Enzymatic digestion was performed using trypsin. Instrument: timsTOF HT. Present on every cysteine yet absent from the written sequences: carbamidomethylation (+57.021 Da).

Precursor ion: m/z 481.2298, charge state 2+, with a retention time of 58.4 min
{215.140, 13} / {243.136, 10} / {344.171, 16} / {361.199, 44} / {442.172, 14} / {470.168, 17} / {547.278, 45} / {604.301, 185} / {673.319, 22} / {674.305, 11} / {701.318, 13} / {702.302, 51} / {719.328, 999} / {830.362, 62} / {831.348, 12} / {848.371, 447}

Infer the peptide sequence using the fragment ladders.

The 2+ precursor at m/z 481.2298 corresponds to a neutral mass of 960.445 Da.

We read the y series from the C-terminus, starting from water plus a proton (19.018):
y2 361.199: +342.181 = a gap that may be R + W (this step gives no order)
y3 547.278: +186.079 = W
y4 604.301: +57.023 = G
y5 719.328: +115.027 = maybe D
y6 848.371: +129.043 = E
Last y ion to MH+: 113.08 = L/I

The steps fix LE<115.027>GW<342.181>, where a mass stands for residues that they leave open. I and L are not distinguished.

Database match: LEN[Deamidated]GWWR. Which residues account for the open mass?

N[Deamidated] accounts for the 115.027 gap (calc. 115.027).
WR accounts for the 342.181 gap (calc. 342.180).
The whole peptide comes to 960.445 Da, against 960.445 measured.

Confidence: confident, 99%
Peak annotations: [(215.140, "a2+"), (243.136, "b2+"), (344.171, "y2-NH3+"), (361.199, "y2+"), (547.278, "y3+"), (604.301, "y4+"), (702.302, "y5-NH3+"), (719.328, "y5+"), (830.362, "y6-H2O+"), (831.348, "y6-NH3+"), (848.371, "y6+")]